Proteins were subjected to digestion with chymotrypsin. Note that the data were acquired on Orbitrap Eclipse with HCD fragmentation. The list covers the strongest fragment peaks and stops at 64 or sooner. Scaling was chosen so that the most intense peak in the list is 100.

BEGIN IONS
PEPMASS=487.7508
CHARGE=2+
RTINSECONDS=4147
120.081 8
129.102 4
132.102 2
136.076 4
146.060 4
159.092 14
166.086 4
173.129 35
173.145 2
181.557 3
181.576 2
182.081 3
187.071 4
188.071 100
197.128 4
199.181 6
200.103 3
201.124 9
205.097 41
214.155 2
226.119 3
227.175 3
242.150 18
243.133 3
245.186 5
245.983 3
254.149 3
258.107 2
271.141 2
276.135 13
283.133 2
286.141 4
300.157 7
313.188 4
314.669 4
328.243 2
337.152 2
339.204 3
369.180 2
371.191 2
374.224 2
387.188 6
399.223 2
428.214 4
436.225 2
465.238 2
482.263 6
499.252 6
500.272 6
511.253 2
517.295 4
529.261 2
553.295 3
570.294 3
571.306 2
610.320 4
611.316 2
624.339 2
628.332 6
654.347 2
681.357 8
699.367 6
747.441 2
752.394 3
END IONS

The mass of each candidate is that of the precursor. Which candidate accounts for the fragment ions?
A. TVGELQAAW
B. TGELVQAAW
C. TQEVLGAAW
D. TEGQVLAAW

Selected: A, TVGELQAAW. How many b and y ions match? 7 for A, 5 for B, 5 for C and 4 for D.

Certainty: near certain
Fragment assignments: [(159.092, "imm W"), (173.129, "a2"), (201.124, "b2"), (205.097, "y1"), (271.141, "internal QAA"), (276.135, "y2"), (286.141, "internal VGE"), (300.157, "internal GEL"), (313.188, "internal LQA"), (369.180, "b4-H2O"), (371.191, "internal ELQ"), (387.188, "b4"), (399.223, "internal VGEL"), (428.214, "internal GELQ"), (482.263, "b5-H2O"), (500.272, "b5"), (610.320, "b6-H2O"), (628.332, "b6"), (681.357, "b7-H2O"), (699.367, "b7"), (752.394, "b8-H2O")]